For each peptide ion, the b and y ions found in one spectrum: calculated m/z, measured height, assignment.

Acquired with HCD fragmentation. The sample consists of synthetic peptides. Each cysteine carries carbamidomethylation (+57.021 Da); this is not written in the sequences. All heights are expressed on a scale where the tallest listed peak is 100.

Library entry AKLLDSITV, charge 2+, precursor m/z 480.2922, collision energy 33
mz 118.086 intensity 52 ann y1, mz 200.139 intensity 18 ann b2
mz 219.134 intensity 100 ann y2, mz 313.223 intensity 11 ann b3
mz 314.687 intensity 1 ann b6²⁺, mz 332.218 intensity 1 ann y3
mz 371.229 intensity 2 ann b7²⁺, mz 421.753 intensity 4 ann b8²⁺
mz 426.307 intensity 12 ann b4, mz 541.334 intensity 14 ann b5
mz 628.366 intensity 33 ann b6, mz 741.451 intensity 21 ann b7
mz 842.498 intensity 6 ann b8

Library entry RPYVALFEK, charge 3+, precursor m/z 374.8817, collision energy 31
mz 147.113 intensity 28 ann y1, mz 212.116 intensity 1 ann y3²⁺
mz 254.161 intensity 39 ann b2, mz 268.658 intensity 1 ann y4²⁺
mz 276.155 intensity 24 ann y2, mz 294.169 intensity 1 ann b5²⁺
mz 417.224 intensity 100 ann b3, mz 423.224 intensity 48 ann y3
mz 516.293 intensity 42 ann b4, mz 536.308 intensity 23 ann y4
mz 587.330 intensity 30 ann b5, mz 607.345 intensity 26 ann y5
mz 700.414 intensity 2 ann b6, mz 706.413 intensity 3 ann y6

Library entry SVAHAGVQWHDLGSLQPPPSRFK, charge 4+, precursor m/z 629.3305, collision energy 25
mz 147.113 intensity 3 ann y1, mz 187.108 intensity 6 ann b2
mz 366.214 intensity 5 ann y6²⁺, mz 414.740 intensity 100 ann y7²⁺
mz 466.241 intensity 2 ann b5, mz 537.267 intensity 3 ann b10²⁺
mz 562.950 intensity 5 ann b16³⁺, mz 594.781 intensity 5 ann b11²⁺
mz 634.367 intensity 12 ann y5, mz 679.834 intensity 5 ann b13²⁺
mz 707.373 intensity 3 ann y19³⁺, mz 721.394 intensity 3 ann y13²⁺
mz 723.350 intensity 38 ann b14²⁺, mz 731.420 intensity 25 ann y6
mz 779.892 intensity 22 ann b15²⁺, mz 828.473 intensity 48 ann y7
mz 843.921 intensity 65 ann b16²⁺

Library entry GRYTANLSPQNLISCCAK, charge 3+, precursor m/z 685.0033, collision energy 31
mz 147.113 intensity 7 ann y1, mz 218.150 intensity 3 ann y2
mz 378.181 intensity 12 ann y3, mz 388.706 intensity 3 ann b7²⁺
mz 432.222 intensity 3 ann b8²⁺, mz 480.749 intensity 2 ann b9²⁺
mz 483.231 intensity 2 ann y8²⁺, mz 538.211 intensity 13 ann y4
mz 544.778 intensity 3 ann b10²⁺, mz 549.278 intensity 8 ann b5
mz 595.786 intensity 48 ann y10²⁺, mz 601.799 intensity 3 ann b11²⁺
mz 625.243 intensity 71 ann y5, mz 658.341 intensity 20 ann b12²⁺
mz 663.321 intensity 46 ann b6, mz 738.327 intensity 58 ann y6
mz 776.405 intensity 29 ann b7, mz 851.411 intensity 22 ann y7
mz 863.437 intensity 100 ann b8, mz 965.454 intensity 38 ann y8
mz 1088.548 intensity 7 ann b10, mz 1093.513 intensity 8 ann y9
mz 1190.566 intensity 33 ann y10, mz 1202.591 intensity 7 ann b11

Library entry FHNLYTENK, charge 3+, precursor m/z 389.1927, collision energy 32
mz 147.113 intensity 19 ann y1, mz 246.127 intensity 2 ann y4²⁺
mz 261.156 intensity 57 ann y2, mz 285.135 intensity 88 ann b2
mz 388.690 intensity 1 ann b6²⁺, mz 390.198 intensity 10 ann y3
mz 399.178 intensity 100 ann b3, mz 491.246 intensity 46 ann y4
mz 512.262 intensity 25 ann b4, mz 654.309 intensity 3 ann y5
mz 675.325 intensity 1 ann b5

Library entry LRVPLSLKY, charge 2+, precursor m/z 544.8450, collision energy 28
mz 182.081 intensity 100 ann y1, mz 270.192 intensity 2 ann b2
mz 310.176 intensity 17 ann y2, mz 369.261 intensity 3 ann b3
mz 410.252 intensity 1 ann y7²⁺, mz 423.260 intensity 2 ann y3
mz 454.308 intensity 3 ann b8²⁺, mz 510.292 intensity 1 ann y4
mz 579.398 intensity 6 ann b5, mz 666.430 intensity 19 ann b6
mz 720.429 intensity 2 ann y6, mz 779.514 intensity 85 ann b7
mz 819.497 intensity 40 ann y7

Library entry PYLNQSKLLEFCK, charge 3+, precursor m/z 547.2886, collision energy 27
mz 147.113 intensity 13 ann y1, mz 261.123 intensity 24 ann b2
mz 292.131 intensity 2 ann y4²⁺, mz 307.143 intensity 11 ann y2
mz 374.207 intensity 7 ann b3, mz 405.215 intensity 2 ann y6²⁺
mz 454.212 intensity 12 ann y3, mz 469.262 intensity 3 ann y7²⁺
mz 472.764 intensity 10 ann b8²⁺, mz 488.250 intensity 5 ann b4
mz 529.306 intensity 7 ann b9²⁺, mz 576.808 intensity 4 ann y9²⁺
mz 583.254 intensity 19 ann y4, mz 593.827 intensity 3 ann b10²⁺
mz 616.309 intensity 8 ann b5, mz 633.829 intensity 24 ann y10²⁺
mz 667.361 intensity 3 ann b11²⁺, mz 690.371 intensity 100 ann y11²⁺
mz 696.339 intensity 21 ann y5, mz 703.341 intensity 7 ann b6
mz 771.903 intensity 82 ann y12²⁺, mz 809.423 intensity 19 ann y6
mz 831.436 intensity 5 ann b7, mz 937.518 intensity 4 ann y7
mz 1024.550 intensity 4 ann y8

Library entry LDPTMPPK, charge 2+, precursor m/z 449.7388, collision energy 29
mz 147.113 intensity 7 ann y1, mz 229.118 intensity 24 ann b2
mz 244.166 intensity 10 ann y2, mz 326.171 intensity 1 ann b3
mz 335.683 intensity 100 ann y6²⁺, mz 341.218 intensity 78 ann y3
mz 393.197 intensity 1 ann y7²⁺, mz 472.259 intensity 18 ann y4
mz 558.259 intensity 1 ann b5, mz 573.307 intensity 18 ann y5
mz 655.312 intensity 1 ann b6, mz 670.359 intensity 57 ann y6
mz 785.386 intensity 7 ann y7

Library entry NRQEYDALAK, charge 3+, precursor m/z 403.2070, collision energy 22
mz 147.113 intensity 27 ann y1, mz 200.109 intensity 4 ann b3²⁺
mz 218.150 intensity 31 ann y2, mz 264.630 intensity 16 ann b4²⁺
mz 271.151 intensity 13 ann b2, mz 331.234 intensity 26 ann y3
mz 340.684 intensity 8 ann y6²⁺, mz 346.162 intensity 4 ann b5²⁺
mz 399.210 intensity 23 ann b3, mz 402.271 intensity 46 ann y4
mz 517.298 intensity 100 ann y5, mz 528.253 intensity 87 ann b4
mz 547.285 intensity 11 ann y9²⁺, mz 680.361 intensity 36 ann y6
mz 809.404 intensity 4 ann y7

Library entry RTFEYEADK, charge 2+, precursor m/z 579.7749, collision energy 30
mz 147.113 intensity 74 ann y1, mz 262.140 intensity 62 ann y2
mz 333.177 intensity 48 ann y3, mz 413.690 intensity 4 ann b6²⁺
mz 534.267 intensity 45 ann b4, mz 625.283 intensity 17 ann y5
mz 697.330 intensity 31 ann b5, mz 826.373 intensity 96 ann b6
mz 897.410 intensity 53 ann b7, mz 1002.441 intensity 4 ann y8
mz 1012.437 intensity 100 ann b8

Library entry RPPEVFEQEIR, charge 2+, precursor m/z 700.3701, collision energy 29
mz 254.161 intensity 12 ann b2, mz 288.203 intensity 100 ann y2
mz 428.222 intensity 2 ann b7²⁺, mz 480.257 intensity 9 ann b4
mz 492.251 intensity 6 ann b8²⁺, mz 545.304 intensity 26 ann y4
mz 556.772 intensity 6 ann b9²⁺, mz 573.793 intensity 9 ann y9²⁺
mz 579.325 intensity 7 ann b5, mz 613.314 intensity 2 ann b10²⁺
mz 622.320 intensity 42 ann y10²⁺, mz 674.347 intensity 2 ann y5
mz 726.393 intensity 9 ann b6, mz 821.415 intensity 7 ann y6
mz 855.436 intensity 26 ann b7, mz 920.484 intensity 14 ann y7
mz 983.495 intensity 10 ann b8, mz 1049.526 intensity 6 ann y8
mz 1112.537 intensity 79 ann b9, mz 1146.579 intensity 22 ann y9
mz 1225.621 intensity 20 ann b10, mz 1243.632 intensity 62 ann y10

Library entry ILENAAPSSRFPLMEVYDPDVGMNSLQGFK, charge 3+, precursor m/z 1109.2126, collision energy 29
mz 147.113 intensity 5 ann y1, mz 227.175 intensity 20 ann b2
mz 240.134 intensity 2 ann y4²⁺, mz 294.181 intensity 4 ann y2
mz 351.203 intensity 13 ann y3, mz 356.218 intensity 6 ann b3
mz 470.261 intensity 3 ann b4, mz 479.261 intensity 8 ann y4
mz 541.298 intensity 18 ann b5, mz 592.345 intensity 4 ann y5
mz 593.814 intensity 3 ann b11²⁺, mz 612.335 intensity 21 ann b6
mz 642.341 intensity 5 ann b12²⁺, mz 646.819 intensity 36 ann y12²⁺
mz 679.377 intensity 7 ann y6, mz 698.883 intensity 5 ann b13²⁺
mz 704.332 intensity 3 ann y13²⁺, mz 764.403 intensity 6 ann b14²⁺
mz 785.864 intensity 3 ann y14²⁺, mz 793.420 intensity 11 ann y7
mz 828.924 intensity 17 ann b15²⁺, mz 878.459 intensity 5 ann b16²⁺
mz 924.461 intensity 9 ann y8, mz 981.482 intensity 42 ann y9
mz 1017.504 intensity 6 ann b18²⁺, mz 1039.553 intensity 4 ann b10
mz 1080.551 intensity 21 ann y10, mz 1186.621 intensity 9 ann b11
mz 1195.578 intensity 8 ann y11, mz 1292.630 intensity 100 ann y12
mz 1357.651 intensity 41 ann y24²⁺, mz 1393.170 intensity 14 ann y25²⁺
mz 1396.758 intensity 6 ann b13, mz 1407.657 intensity 29 ann y13
mz 1428.688 intensity 5 ann y26²⁺, mz 1485.710 intensity 4 ann y27²⁺
mz 1527.799 intensity 5 ann b14, mz 1550.231 intensity 4 ann y28²⁺
mz 1570.721 intensity 22 ann y14, mz 1656.841 intensity 6 ann b15
mz 1669.789 intensity 3 ann y15